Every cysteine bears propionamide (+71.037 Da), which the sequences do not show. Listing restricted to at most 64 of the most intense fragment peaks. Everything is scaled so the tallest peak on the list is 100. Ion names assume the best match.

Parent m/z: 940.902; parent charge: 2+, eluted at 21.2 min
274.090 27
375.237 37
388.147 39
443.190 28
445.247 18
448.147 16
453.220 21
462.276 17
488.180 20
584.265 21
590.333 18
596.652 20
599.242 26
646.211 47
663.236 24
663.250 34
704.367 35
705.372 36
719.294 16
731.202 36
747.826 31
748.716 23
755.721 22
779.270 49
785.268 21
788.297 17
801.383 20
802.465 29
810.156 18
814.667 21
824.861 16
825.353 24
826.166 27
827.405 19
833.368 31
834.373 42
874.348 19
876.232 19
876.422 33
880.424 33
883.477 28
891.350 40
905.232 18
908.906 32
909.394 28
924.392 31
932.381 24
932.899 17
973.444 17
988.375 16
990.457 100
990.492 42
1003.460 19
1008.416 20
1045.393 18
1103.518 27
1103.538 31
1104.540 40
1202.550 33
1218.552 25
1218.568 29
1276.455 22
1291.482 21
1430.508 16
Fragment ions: 375.237 y3 +VTR; 462.276 y4 +S; 590.333 y5 +Q; 704.367 y6 +N; 876.422 y8 +GN[Deamidated]; 990.457 y9 +N; 1103.538 y10 +L; 1218.568 y11 +D; 833.368 y15²⁺; 388.147 b4; 663.236 b6 +M[Oxidation]Q; 891.350 b8 +DL; 1291.482 b12; 445.247 y4-NH3; 801.383 y7-H2O; 973.444 y9-NH3; 824.861 y15-NH3²⁺; 599.242 b6-CH4SO; 646.211 b6-NH3; 988.375 b9-NH3; 1045.393 b10-NH3; 908.906 precursor-CH4SO²⁺; 932.381 precursor-NH3²⁺; 448.147 internal QGDM[Oxidation]; 1104.540 y10 13C
Candidates, best first:
1. SQGDM[Oxidation]QDLNGN[Deamidated]NQSVTR | 0.70
2. SQGDM[Oxidation]QDLN[Deamidated]GNNQSVTR | 0.15
3. SQGDM[Oxidation]QDLNGNN[Deamidated]QSVTR | 0.10
Localization is not certain.
Source protein: Signal transducer and activator of transcription 3 (STAT3, P40763)

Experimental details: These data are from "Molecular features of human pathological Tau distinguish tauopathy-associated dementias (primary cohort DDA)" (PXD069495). Organism: Homo sapiens. Experimental condition: material: cerebral cortex; clinical group: chronic traumatic encephalopathy; extract: sarkosyl-insoluble fraction. Proteins were cut into peptides with trypsin. MS/MS acquired on timsTOF Pro.